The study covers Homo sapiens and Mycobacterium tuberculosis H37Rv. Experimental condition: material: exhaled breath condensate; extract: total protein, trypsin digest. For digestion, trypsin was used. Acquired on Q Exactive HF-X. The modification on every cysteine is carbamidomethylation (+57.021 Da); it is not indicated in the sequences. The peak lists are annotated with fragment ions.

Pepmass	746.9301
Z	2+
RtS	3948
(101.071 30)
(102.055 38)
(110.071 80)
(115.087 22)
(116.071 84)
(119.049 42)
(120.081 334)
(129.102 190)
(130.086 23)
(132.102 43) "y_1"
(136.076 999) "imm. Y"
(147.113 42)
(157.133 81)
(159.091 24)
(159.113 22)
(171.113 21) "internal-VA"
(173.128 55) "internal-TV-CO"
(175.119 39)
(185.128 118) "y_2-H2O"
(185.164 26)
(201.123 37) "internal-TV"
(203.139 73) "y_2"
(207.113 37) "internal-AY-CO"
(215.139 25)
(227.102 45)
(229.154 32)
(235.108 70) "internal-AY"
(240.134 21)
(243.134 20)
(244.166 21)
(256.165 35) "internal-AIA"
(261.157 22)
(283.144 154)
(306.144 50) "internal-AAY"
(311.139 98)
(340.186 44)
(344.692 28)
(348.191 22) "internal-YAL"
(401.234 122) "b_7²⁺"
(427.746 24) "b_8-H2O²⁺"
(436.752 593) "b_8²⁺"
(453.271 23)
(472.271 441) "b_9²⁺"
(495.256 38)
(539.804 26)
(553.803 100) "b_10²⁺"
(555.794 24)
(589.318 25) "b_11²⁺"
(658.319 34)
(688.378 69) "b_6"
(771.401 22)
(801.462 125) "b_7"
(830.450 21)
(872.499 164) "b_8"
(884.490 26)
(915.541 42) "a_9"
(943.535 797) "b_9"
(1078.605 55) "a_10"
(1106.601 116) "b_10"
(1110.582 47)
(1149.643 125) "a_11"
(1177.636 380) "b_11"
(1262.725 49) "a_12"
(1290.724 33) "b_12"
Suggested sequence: RPYTVAIAAYALAL (confidence 0.99)
Modifications: none
Explained intensity: 72%
Protein: Complement C3 (C3, Q2UVX4)
Position in protein: 1184-1197
Species: Bos taurus
Observed mass: 1491.846 Da
Cleavage: one end was not made by the enzyme
Residues the ladder does not order: R1-A6